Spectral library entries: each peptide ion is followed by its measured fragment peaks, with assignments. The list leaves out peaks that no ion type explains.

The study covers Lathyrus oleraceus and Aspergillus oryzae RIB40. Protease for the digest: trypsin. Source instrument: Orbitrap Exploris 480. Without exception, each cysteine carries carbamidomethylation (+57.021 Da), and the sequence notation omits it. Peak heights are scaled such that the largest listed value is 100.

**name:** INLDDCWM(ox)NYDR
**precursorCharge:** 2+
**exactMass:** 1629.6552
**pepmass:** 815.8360
|M/Z|Intensity|Ion|
|---:|---:|---:|
|228.134|100|b2|
|1290.455|41|y9|
|900.382|35|y6|
|175.119|34|y1|
|1403.541|29|y10|
|1226.453|27|y9-CH4SO|
|1175.443|26|y8|
|1339.542|26|y10-CH4SO|
|229.119|26|int LD|
|714.292|25|y5|
|200.139|25|a2|
|567.251|25|y4|
|1060.394|23|y7|
|290.144|21|y2|
|650.290|14|y5-CH4SO|
Estimated confidence: almost certain, 99%

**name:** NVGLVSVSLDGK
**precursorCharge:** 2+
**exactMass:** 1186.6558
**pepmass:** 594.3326
|M/Z|Intensity|Ion|
|---:|---:|---:|
|186.124|100|a2|
|974.552|59|y10|
|214.119|44|b2|
|705.381|33|y7|
|804.447|26|y8|
|519.280|19|y5|
|271.141|19|b3|
|204.135|9|y2|
|917.534|8|y9|
|618.354|8|y6|
|384.225|7|b4|
|319.162|7|y3|
|432.246|6|y4|
|147.114|5|y1|
|356.229|4|a4|
|129.102|4|y1-H2O|
Estimated confidence: almost certain, 99%